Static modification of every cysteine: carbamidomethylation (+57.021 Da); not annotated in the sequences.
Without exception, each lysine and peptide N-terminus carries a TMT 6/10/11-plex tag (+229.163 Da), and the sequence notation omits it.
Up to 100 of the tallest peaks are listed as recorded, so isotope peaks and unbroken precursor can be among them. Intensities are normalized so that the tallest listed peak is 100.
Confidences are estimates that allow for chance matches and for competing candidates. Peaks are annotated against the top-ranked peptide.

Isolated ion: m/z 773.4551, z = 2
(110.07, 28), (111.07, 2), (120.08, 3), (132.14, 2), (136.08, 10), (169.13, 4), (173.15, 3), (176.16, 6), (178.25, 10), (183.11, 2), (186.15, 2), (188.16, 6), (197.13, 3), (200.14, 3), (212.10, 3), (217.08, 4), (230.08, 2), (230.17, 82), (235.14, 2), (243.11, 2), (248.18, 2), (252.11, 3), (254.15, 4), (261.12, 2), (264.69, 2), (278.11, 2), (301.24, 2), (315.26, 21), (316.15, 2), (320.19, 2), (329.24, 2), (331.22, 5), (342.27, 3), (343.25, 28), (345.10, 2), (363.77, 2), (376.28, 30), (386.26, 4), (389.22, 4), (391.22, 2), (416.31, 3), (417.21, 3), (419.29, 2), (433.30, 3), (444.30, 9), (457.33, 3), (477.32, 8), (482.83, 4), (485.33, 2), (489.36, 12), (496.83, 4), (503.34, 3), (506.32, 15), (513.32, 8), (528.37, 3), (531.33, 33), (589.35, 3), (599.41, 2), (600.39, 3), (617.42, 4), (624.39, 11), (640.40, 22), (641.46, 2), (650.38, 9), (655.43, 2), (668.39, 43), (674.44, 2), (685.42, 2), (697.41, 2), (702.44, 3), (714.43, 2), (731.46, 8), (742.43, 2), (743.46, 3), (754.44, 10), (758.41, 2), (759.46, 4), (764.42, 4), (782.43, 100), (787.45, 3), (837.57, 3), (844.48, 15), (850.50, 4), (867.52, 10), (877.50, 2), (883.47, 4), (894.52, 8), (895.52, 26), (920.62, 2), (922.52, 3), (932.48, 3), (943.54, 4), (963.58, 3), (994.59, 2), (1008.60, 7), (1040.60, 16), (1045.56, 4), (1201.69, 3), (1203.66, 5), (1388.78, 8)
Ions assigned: y1 (376.28), y2 (477.32), y3 (624.39), y4 (787.45), y5 (844.48), y6 (943.54), y7 (1040.60), y8 (1203.66), b1 (343.25), b2 (506.32), b4 (702.44), b5 (759.46), b6 (922.52), a1 (315.26), a4 (674.44), a5 (731.46), a6 (894.52), internal-PVG (254.15), internal-YPVG (417.21), imm F (120.08), imm Y (136.08), whole tag (230.17)
Assignment: IYPVGYFTK, probability 99%
Precursor error: -3.4 ppm
Explained intensity: 36%
Backbone bonds with an ion: 8 of 8
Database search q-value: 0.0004
Organism: Homo sapiens
Neutral mass: 1544.896 Da
Stretches of unproven order: none

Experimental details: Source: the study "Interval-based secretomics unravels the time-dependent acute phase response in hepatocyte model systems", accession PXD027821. The sample was sourced from Homo sapiens. Recorded for this sample: material: secretome (cell culture supernatant). Proteolysis: trypsin. Instrument used: Q Exactive.